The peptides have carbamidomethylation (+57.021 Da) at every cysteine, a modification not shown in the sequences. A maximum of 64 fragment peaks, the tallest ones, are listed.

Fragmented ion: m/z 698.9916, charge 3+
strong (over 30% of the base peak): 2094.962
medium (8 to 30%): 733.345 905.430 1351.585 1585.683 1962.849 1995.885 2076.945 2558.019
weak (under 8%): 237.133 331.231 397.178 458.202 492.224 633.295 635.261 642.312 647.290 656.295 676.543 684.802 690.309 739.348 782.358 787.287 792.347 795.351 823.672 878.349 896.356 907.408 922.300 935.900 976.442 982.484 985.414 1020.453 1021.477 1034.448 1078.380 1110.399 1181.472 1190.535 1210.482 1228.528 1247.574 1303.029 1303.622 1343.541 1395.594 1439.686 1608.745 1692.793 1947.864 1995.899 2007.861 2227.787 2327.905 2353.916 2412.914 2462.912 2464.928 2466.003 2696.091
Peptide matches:
1. VGSCKSEVEVDIHYCQGK [0.90]
Modifications: only the fixed ones
Formula: C87H139N25O31S2
Calculated mass: 2093.9510 Da
Precursor error: +0.9 ppm
Protein match: von Willebrand factor (VWF, P04275)
Taxon: Homo sapiens
Measured neutral mass: 2093.953 Da
Marked peaks: 492.22 y4, 792.35 y6, 905.43 y7, 1020.45 y8, 782.36 y13^2+, 1995.89 y17, 976.44 b9, 1190.54 b11, 1303.62 b12, 2094.96 precursor

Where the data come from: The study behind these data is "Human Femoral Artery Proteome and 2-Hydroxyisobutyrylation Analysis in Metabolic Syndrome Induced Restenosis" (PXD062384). Sample organism: Homo sapiens. The proteins were cleaved with trypsin. Recorded on timsTOF Pro. Multiply charged fragments may be listed at their singly charged m/z, since the data were charge-deconvoluted.